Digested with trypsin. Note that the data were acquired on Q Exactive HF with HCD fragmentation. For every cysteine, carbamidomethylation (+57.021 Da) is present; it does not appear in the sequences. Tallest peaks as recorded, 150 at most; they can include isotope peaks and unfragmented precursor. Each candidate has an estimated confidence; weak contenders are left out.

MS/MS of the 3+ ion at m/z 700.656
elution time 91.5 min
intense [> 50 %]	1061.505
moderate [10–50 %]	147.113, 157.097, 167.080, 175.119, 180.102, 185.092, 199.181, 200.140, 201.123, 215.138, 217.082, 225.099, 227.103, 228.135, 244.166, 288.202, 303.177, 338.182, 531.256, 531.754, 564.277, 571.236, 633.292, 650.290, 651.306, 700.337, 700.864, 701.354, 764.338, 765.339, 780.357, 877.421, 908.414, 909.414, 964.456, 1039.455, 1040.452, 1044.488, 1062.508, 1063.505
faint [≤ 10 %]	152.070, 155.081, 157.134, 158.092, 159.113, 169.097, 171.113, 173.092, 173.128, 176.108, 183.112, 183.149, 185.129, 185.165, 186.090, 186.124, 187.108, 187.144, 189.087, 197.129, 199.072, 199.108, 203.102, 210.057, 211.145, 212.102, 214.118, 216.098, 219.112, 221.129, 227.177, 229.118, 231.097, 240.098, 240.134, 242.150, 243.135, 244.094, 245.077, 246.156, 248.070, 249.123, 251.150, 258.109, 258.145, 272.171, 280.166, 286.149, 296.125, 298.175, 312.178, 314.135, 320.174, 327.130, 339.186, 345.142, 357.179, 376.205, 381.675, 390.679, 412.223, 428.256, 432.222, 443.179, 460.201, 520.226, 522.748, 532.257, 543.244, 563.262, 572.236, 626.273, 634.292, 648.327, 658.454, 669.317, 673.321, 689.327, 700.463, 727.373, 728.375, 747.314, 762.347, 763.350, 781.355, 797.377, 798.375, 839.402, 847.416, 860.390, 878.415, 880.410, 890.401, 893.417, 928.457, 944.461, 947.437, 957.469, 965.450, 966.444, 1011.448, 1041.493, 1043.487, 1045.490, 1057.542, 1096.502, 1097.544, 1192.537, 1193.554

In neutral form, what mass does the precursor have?
2098.946 Da [(m/z − 1.00728) × 3].

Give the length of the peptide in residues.
18 residues long.

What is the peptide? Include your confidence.
SHLPESEQMPSLNSMEQR
How sure: near certain

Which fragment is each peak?
175.119 y1; 303.177 y2; 432.222 y3; 563.262 y4; 650.290 y5; 764.338 y6; 877.421 y7; 964.456 y8; 1061.505 y9; 531.256 y9^2+; 1192.537 y10; 225.099 b2; 338.182 b3; 564.277 b5; 651.306 b6; 780.357 b7; 390.679 b7^2+; 908.414 b8; 1039.455 b9; 520.226 b9^2+; 158.092 y1-17; 286.149 y2-17; 747.314 y6-17; 860.390 y7-17; 947.437 y8-17; 1043.487 y9-18; 1044.488 y9-17; 522.748 y9-17^2+; 320.174 b3-18; 633.292 b6-18; 762.347 b7-18; 381.675 b7-18^2+; 890.401 b8-18; 157.097 internal PS-28; 167.080 internal PS-18; 173.128 internal SL-28; 183.112 internal SL-18; 183.149 internal LP-28; 185.092 internal PS; 189.087 internal ES-28; 199.072 internal ES-18; 199.108 internal PE-28; 200.140 internal LN-28; 201.123 internal SL; 211.145 internal LP; 217.082 internal ES; 227.103 internal PE; 228.135 internal LN; 240.098 internal EQ-18; 251.150 internal HL; 258.109 internal EQ; 280.166 internal PSL-18; 296.125 internal PES-18; 298.175 internal PSL; 314.135 internal PES; 327.130 internal SEQ-18; 345.142 internal SEQ; 443.179 internal PESE; 571.236 internal PESEQ; 339.186 b3 13C; 531.754 y9^2+ 13C; 532.257 y9^2+ 13C2; 572.236 internal PESEQ 13C; 634.292 b6-18 13C; 763.350 b7-18 13C; 765.339 y6 13C; 781.355 b7 13C; 909.414 b8 13C; 1040.452 b9 13C; 1045.490 y9-17 13C; 1062.508 y9 13C; 1063.505 y9 13C2

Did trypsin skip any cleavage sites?
No.

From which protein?
Vitellogenin-2 (vit-2, P05690, Caenorhabditis elegans), residues 80 to 97.

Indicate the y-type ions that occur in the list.
y1, y2, y3, y4, y5, y6, y7, y8, y9 and y10.

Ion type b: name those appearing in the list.
b2, b3, b5, b6, b7, b8 and b9.